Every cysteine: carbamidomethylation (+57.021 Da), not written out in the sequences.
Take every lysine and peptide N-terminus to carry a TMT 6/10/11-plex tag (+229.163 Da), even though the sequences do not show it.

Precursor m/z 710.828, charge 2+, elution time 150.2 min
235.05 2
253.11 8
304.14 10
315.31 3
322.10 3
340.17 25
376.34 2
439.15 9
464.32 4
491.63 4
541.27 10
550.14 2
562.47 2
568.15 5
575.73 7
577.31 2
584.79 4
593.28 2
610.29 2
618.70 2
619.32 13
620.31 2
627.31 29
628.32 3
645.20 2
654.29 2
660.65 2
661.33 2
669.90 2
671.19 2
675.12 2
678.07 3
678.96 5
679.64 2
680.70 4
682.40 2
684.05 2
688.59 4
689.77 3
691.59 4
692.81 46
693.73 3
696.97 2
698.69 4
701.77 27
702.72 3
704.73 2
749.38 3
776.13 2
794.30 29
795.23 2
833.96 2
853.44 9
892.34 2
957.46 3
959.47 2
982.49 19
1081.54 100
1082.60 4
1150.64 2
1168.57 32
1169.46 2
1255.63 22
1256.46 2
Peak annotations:
253.11 → y2 +SM(ox)
340.17 → y3 +S
439.15 → y4 +V
568.15 → y5 +E
794.30 → y7 +PE
957.46 → y8 +Y
464.32 → b2 +SF
627.31 → b3 +Y
853.44 → b5 +PE
982.49 → b6 +E
1081.54 → b7 +V
1168.57 → b8 +S
1255.63 → b9 +S
322.10 → y3-H2O
701.77 → precursor-H2O++
628.32 → b3 M+1
795.23 → y7 M+1
1082.60 → b7 M+1
1169.46 → b8 M+1
1256.46 → b9 M+1
Suggested sequence: SFYPEEVSSM(ox), 0.99
Modifications: oxidation on M10
Formula: C60[13C]4H94N11[15N]O22S
Share of listed intensity explained: 65%
Bond coverage: 7 of 9
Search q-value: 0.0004
Observed mass: 1419.641 Da
Termini: one end was not made by the enzyme
Order not fixed by the main ion series: S1-F2, P4-E5

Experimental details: The sample comes from Rattus norvegicus. Rats were fed a choline-deficient L-amino acid-defined (CDAA) diet with cholesterol to induce NASH or a choline-supplemented (CSAA) control diet, and liver and plasma were profiled by TMT proteomics at 12 weeks to find fibrosis-predictive plasma biomarkers. Healthy and diseased animals were distributed equally across TMT plexes, and the results were integrated with liver RNA-Seq and histology. Recorded for this sample: strain: Han Wistar (RjHan:WI); time: 12 weeks on diet; diet: CDAA and CSAA animals mixed in one TMT plex. enzyme=trypsin. Recorded with CID fragmentation (instrument: Orbitrap Fusion Lumos). MS2 resolution: low (0.5 m/z tolerance).